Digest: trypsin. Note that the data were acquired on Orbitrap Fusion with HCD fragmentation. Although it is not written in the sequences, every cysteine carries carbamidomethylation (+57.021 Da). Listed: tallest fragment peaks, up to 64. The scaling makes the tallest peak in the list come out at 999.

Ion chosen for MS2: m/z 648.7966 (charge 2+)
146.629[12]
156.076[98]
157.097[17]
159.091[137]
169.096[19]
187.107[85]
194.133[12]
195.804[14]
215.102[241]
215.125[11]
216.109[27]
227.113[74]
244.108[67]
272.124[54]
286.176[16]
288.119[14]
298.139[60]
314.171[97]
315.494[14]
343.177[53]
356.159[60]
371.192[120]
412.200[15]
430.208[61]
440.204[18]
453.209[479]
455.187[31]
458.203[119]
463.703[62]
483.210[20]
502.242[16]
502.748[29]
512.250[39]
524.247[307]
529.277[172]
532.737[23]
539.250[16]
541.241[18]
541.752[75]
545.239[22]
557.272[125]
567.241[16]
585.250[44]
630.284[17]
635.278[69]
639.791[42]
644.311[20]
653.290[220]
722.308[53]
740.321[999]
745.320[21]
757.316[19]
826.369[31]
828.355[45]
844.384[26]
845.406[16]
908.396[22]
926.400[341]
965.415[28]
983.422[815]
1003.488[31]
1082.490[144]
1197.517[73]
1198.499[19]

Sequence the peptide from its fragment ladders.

Converting the precursor at m/z 648.7966 (2+) to neutral mass gives 1295.579 Da.

y series read C-terminus first; origin at water plus a proton (19.018):
y1 156.076: +137.058 = H
y2 227.113: +71.037 = A
y3 356.159: +129.046 = E
y4 453.209: +97.050 = P
y5 524.247: +71.038 = A
y6 653.290: +129.043 = E
y7 740.321: +87.031 = S
y8 926.400: +186.079 = W
y9 983.422: +57.022 = G
y10 1082.490: +99.068 = V
y11 1197.517: +115.027 = D
Gap between the last y ion and the whole peptide (MH+): 99.07 = V

Reading from the N-terminal end, the b series starts at a proton (1.007):
b2 215.102: +214.095 = a gap that could be D + V
b3 314.171: +99.069 = V
b4 371.192: +57.021 = G
b5 557.272: +186.080 = W
b? 844.384: +287.112 = a gap that could be T + W

The spectrum is assigned to VDVGWSEAPEAH, calculated mass 1295.578 Da.

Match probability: 99%
Labelled peaks: [(156.076, "y1"), (157.097, "internal VG"), (159.091, "imm W"), (169.096, "internal AP"), (187.107, "a2"), (215.102, "b2"), (227.113, "y2"), (244.108, "internal GW"), (272.124, "internal DVG"), (286.176, "a3"), (288.119, "internal SEA"), (298.139, "internal EAP"), (314.171, "b3"), (343.177, "internal VGW"), (356.159, "y3"), (371.192, "b4"), (430.208, "internal VGWS"), (453.209, "y4"), (458.203, "internal DVGW"), (463.703, "y8(2+)"), (483.210, "y9-H2O(2+)"), (524.247, "y5"), (529.277, "a5"), (541.752, "y10(2+)"), (557.272, "b5"), (635.278, "y6-H2O"), (639.791, "p-H2O(2+)"), (653.290, "y6"), (722.308, "y7-H2O"), (740.321, "y7"), (826.369, "b8-H2O"), (844.384, "b8"), (908.396, "y8-H2O"), (926.400, "y8"), (965.415, "y9-H2O"), (983.422, "y9"), (1082.490, "y10"), (1197.517, "y11")]